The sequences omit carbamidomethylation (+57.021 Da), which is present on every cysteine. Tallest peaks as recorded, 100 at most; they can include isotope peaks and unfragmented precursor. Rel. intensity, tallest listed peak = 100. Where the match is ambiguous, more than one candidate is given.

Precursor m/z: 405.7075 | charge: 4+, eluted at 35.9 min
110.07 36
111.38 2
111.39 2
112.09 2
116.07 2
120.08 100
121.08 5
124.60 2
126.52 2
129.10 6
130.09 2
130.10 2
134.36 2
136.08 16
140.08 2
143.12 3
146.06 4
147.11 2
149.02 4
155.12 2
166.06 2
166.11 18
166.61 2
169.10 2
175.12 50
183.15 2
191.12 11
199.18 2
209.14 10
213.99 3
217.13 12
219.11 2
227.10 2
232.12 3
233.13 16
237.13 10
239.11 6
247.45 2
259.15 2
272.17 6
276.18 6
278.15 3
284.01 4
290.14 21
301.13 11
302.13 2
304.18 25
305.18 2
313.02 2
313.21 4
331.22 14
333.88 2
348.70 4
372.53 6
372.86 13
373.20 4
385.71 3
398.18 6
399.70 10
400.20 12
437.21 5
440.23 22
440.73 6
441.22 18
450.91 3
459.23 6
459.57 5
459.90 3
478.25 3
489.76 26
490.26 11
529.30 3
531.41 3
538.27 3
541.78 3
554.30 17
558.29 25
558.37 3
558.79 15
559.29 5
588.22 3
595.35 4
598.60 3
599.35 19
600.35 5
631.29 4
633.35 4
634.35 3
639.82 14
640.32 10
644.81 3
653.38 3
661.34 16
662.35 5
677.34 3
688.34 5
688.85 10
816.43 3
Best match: FPPYHVGQTFDRR
ID confidence: 98%
Theoretical neutral mass: 1618.8005 Da; Precursor mass error: +0.3 ppm; Explained intensity: 57%; Measured neutral mass: 1618.801 Da; Residues whose order the peaks leave open: F1-P2, Q8-D11
Assignments: immonium F at 120.08, y1 at 175.12, immonium H at 110.07, y8++ at 489.76, y9++ at 558.29, y7++ at 440.23, y2++ at 166.11, immonium Y at 136.08, y9++ isotope at 558.79, y2 at 331.22, y10++ at 639.82, a2 at 217.13, y8++ isotope at 490.26, int(YH) at 301.13, int(HV) at 237.13, y10++ isotope at 640.32, int(HV-CO) at 209.14, b7++ at 399.70, y11+++ at 459.23, y9+++ at 372.53, y7++ isotope at 440.73, int(PYH) at 398.18, y11+++ isotope at 459.57, y9++ 2nd isotope at 559.29, y11++ at 688.34, immonium F isotope at 121.08, y2-H2O at 313.21, y11+++ 2nd isotope at 459.90, y5-NH3 at 677.34, int(YH) isotope at 302.13, immonium R-NH3 at 112.09, y2++ isotope at 166.61

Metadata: The biological source of the sample is Homo sapiens. Digestion of the proteins employed trypsin. The experiment used HCD for fragmentation.